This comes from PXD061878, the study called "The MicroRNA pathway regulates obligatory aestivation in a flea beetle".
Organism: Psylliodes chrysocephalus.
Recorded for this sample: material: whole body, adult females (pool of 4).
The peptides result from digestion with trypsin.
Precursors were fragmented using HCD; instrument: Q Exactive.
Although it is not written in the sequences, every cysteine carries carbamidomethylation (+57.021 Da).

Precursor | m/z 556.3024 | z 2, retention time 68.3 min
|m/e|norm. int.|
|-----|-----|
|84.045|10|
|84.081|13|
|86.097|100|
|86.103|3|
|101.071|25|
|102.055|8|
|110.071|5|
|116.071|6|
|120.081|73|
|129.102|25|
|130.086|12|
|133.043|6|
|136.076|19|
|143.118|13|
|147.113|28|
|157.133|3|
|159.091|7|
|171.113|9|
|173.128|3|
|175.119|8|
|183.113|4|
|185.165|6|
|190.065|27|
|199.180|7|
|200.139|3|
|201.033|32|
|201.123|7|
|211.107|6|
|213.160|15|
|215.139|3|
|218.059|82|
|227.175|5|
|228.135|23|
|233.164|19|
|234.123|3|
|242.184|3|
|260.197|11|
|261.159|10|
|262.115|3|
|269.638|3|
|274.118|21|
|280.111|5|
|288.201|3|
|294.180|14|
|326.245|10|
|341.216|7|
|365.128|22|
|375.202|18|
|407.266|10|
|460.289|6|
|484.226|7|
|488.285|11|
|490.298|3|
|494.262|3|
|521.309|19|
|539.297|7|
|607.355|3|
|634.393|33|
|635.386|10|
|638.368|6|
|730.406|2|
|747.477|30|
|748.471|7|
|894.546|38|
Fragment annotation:
- 147.113: y1
- 260.197: y2
- 407.266: y3
- 521.309: y4
- 261.159: y4^2+
- 634.393: y5
- 747.477: y6
- 894.546: y7
- 218.059: b2
- 365.128: b3
- 129.102: y1-H2O
- 130.086: y1-NH3
- 190.065: a2
- 199.180: internal IL-CO
- 200.139: internal LN-CO
- 227.175: internal IL
- 228.135: internal LN
- 341.216: internal ILN
- 375.202: internal LNF
- 488.285: internal FILN
- 84.081: Imm-K-NH3
- 86.097: Imm-L/I
- 120.081: Imm-F
- 133.043: Imm-C(cam)
First choice: GCFILNFLK
Confidence: 99%
Modified residues: only the fixed ones; Calculated monoisotopic mass: 1110.5896 Da; Explained intensity: 65%; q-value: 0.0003; Species: Psylliodes chrysocephalus; Observed mass: 1110.590 Da